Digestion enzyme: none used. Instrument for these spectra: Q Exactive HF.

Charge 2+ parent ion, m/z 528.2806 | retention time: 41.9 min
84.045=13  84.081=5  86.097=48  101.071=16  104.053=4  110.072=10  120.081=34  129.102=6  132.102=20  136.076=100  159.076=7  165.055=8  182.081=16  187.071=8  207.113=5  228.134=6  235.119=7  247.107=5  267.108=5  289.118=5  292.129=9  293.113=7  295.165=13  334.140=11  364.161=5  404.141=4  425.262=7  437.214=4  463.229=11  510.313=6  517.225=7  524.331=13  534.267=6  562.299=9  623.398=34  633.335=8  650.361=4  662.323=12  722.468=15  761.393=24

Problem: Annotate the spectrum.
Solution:
mz,ion
136.076,imm Y
86.097,imm L/I
761.393,b7
132.102,y1
101.071,imm Q
84.045,imm E-H2O
295.165,y2
662.323,internal PHEVAQ
463.229,b4
110.072,imm H
292.129,internal QY
562.299,b5
633.335,b6
235.119,internal PH
534.267,internal PHEVA
267.108,internal HE
364.161,internal PHE
437.214,internal HEVA

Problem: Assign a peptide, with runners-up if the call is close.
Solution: VPHEVAQYI
Match confidence: almost certain
Other possibilities: none
Apparently also in the isolation window: DAFVVVHRI, 2+, precursor 528.30. Ions: b2 187.071, b3 334.140, y3 425.262, y4 524.331, y5 623.398, y6 722.468